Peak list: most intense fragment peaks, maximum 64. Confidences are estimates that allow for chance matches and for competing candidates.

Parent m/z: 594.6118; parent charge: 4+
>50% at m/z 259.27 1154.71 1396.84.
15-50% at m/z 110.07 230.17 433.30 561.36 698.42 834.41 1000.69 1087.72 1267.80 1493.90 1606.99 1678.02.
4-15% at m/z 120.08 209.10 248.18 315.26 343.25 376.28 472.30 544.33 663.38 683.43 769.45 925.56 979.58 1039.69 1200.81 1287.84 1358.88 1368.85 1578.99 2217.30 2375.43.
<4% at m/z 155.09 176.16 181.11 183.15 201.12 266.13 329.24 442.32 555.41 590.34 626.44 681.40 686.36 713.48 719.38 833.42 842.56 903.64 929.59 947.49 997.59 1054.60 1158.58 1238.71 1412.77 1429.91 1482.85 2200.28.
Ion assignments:
376.28 → y1
433.30 → y2
561.36 → y3
698.42 → y4
769.45 → y5
979.58 → y7
343.25 → b1
472.30 → b2
1039.69 → b5
1154.71 → b6
1267.80 → b7
1396.84 → b8
1493.90 → b9
1606.99 → b10
1678.02 → b11
544.33 → y3-NH3
315.26 → a1
1368.85 → a8
1578.99 → a10
2375.43 → parent
181.11 → int AH-CO
209.10 → int AH
266.13 → int HQ
683.43 → int PLK(+229.16)D
925.56 → int PLK(+229.16)DIE
110.07 → imm. H
230.17 → cleaved tag
Proposed peptide: (+229.16)-IEPLK(+229.16)DIEPIAHQGK(+229.16) - confident, 99%
Modifications: a TMT 6/10/11-plex tag on the N-terminus, a TMT 6/10/11-plex tag on K5 and a TMT 6/10/11-plex tag on K15; Chemical formula: C100[13C]12H186N23[15N]3O29; Monoisotopic mass: 2374.4193 Da; Mass error: -0.5 ppm; Intensity explained: 68%; Bond coverage: 12 of 14; Source protein: Probable glycine dehydrogenase (decarboxylating) subunit 1 (gcvPA, P54376); Position in protein: 220-234; Measured neutral mass: 2374.418 Da

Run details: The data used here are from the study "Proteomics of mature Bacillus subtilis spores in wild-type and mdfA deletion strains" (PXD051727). Origin (species): Bacillus subtilis PY79. The sample: strain: PY79; material: mature spores; extract: high pH reversed-phase peptide fraction; fraction: 5. The protein sample was treated with trypsin for digestion. Analysis was carried out on Orbitrap Fusion.